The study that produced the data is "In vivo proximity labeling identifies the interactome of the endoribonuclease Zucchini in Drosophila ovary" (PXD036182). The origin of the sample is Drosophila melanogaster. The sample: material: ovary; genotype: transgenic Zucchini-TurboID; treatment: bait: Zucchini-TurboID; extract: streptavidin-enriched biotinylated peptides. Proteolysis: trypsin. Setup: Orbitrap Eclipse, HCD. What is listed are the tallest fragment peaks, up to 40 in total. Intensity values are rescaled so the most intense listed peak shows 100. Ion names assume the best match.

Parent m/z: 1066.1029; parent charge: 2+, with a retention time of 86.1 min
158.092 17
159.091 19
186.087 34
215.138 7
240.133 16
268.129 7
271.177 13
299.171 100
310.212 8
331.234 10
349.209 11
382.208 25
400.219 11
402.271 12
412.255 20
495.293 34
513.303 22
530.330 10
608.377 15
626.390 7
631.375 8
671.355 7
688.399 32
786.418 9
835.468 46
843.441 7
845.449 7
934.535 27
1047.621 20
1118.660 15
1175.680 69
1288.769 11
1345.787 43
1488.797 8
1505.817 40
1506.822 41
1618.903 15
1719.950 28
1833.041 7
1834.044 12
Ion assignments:
331.23  y_3
402.27  y_4
530.33  y_5
631.38  y_6
688.40  y_7
835.47  y_8
934.54  y_9
1047.62  y_10
1118.66  y_11
1175.68  y_12
1288.77  y_13
1345.79  y_14
1505.82  y_15
1618.90  y_16
1719.95  y_17
1833.04  y_18
186.09  b_2
299.17  b_3
412.26  b_4
513.30  b_5
626.39  b_6
786.42  b_7
843.44  b_8
1488.80  y_15-NH3
495.29  b_5-H2O
608.38  b_6-H2O
158.09  a_2
271.18  a_3
215.14  IT internal
1506.82  y_15 iso1
1834.04  y_18 iso1
Top hit: NAIITLC(+57.02)GIGALVFGTQAAIK [firm]
Modifications: carbamidomethylation on C7 | Calculated monoisotopic mass: 2130.1871 Da | Error: +1.9 ppm | Intensity explained: 87% | Order taken from the database: N1-A2, A19-K21